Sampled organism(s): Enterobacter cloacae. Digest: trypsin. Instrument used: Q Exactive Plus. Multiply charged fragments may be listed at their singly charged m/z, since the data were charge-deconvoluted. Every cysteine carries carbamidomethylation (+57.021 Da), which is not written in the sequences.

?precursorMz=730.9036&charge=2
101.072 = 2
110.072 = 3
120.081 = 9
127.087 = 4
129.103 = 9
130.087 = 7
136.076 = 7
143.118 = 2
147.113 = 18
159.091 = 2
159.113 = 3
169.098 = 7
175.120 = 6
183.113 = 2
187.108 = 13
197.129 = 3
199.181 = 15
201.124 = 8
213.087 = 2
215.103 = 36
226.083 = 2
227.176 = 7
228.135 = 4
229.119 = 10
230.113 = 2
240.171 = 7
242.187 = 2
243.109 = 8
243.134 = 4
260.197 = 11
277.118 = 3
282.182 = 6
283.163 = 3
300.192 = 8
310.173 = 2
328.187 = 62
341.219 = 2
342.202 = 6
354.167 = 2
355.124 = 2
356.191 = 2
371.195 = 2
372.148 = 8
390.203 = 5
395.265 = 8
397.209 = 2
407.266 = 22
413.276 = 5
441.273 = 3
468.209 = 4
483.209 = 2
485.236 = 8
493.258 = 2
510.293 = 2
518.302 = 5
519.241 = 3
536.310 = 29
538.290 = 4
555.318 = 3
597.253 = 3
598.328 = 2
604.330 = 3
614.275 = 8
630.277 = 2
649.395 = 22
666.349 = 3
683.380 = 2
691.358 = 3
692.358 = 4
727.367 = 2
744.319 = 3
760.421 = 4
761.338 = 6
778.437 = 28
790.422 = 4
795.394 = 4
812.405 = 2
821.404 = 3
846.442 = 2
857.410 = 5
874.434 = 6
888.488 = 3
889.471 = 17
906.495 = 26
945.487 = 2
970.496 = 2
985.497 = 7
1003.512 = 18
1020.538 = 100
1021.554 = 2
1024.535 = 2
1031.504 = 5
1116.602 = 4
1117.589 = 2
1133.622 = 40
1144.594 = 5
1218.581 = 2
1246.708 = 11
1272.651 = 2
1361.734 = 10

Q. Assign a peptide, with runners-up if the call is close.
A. VDLLNQEIEFLK
Chance of being right: 0.99

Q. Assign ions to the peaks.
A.
147.113,y1 +K
260.197,y2 +L
407.266,y3 +F
536.310,y4 +E
649.395,y5 +I
778.437,y6 +E
906.495,y7 +Q
1020.538,y8 +N
1133.622,y9 +L
1246.708,y10 +L
1361.734,y11 +D
215.103,b2 +VD
328.187,b3 +L
441.273,b4 +L
555.318,b5 +N
683.380,b6 +Q
129.103,y1-H2O
130.087,y1-NH3
242.187,y2-H2O
518.302,y4-H2O
760.421,y6-H2O
888.488,y7-H2O
889.471,y7-NH3
1003.512,y8-NH3
1116.602,y9-NH3
538.290,b5-NH3
666.349,b6-NH3
795.394,b7-NH3
187.108,a2
300.192,a3
413.276,a4
199.181,int LL-CO
201.124,int DL-CO
227.176,int LL
228.135,int LN
229.119,int DL
243.109,int NQ
243.134,int EI
277.118,int EF
341.219,int LLN
342.202,int DLL
356.191,int LNQ
371.195,int QEI
390.203,int IEF
485.236,int LNQE
101.072,Q immonium
120.081,F immonium